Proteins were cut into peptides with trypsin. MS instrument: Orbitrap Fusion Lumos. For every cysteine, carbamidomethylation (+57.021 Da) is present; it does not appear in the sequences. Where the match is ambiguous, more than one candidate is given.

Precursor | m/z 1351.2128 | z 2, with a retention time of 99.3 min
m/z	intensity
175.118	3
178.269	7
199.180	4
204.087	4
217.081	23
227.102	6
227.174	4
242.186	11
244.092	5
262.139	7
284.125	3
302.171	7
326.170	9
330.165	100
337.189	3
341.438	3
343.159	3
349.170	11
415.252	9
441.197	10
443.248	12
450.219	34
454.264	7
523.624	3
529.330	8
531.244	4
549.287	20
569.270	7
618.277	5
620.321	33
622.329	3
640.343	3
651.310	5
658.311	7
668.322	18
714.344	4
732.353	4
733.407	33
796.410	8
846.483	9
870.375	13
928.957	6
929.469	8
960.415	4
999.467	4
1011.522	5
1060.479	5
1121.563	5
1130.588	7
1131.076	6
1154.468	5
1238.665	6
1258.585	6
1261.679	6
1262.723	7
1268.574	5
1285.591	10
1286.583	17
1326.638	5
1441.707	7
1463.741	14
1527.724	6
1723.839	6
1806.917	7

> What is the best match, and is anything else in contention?
#1 TDLIKPEVDQVSDSTNLIIAVTSDK 99%

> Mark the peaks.
mz,ion
199.180,int(LI-CO)
217.081,b(2)
227.102,int(PE)
227.174,int(LI)
242.186,int(IK)
244.092,int(DQ)
262.139,y(2)
302.171,a(3)
326.170,int(PEV)
330.165,b(3)
343.159,int(VDQ)
349.170,y(3)
415.252,a(4)
441.197,int(PEVD)
443.248,b(4)
450.219,y(4)
454.264,int(KPEV)
549.287,y(5)
620.321,y(6)
668.322,int(PEVDQV)
733.407,y(7)
846.483,y(8)
1011.522,b(9)
1121.563,b(10)-H2O
1238.665,b(11)
1261.679,y(12)
1463.741,y(14)

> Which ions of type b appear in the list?
b2, b3, b4, b9 and b11.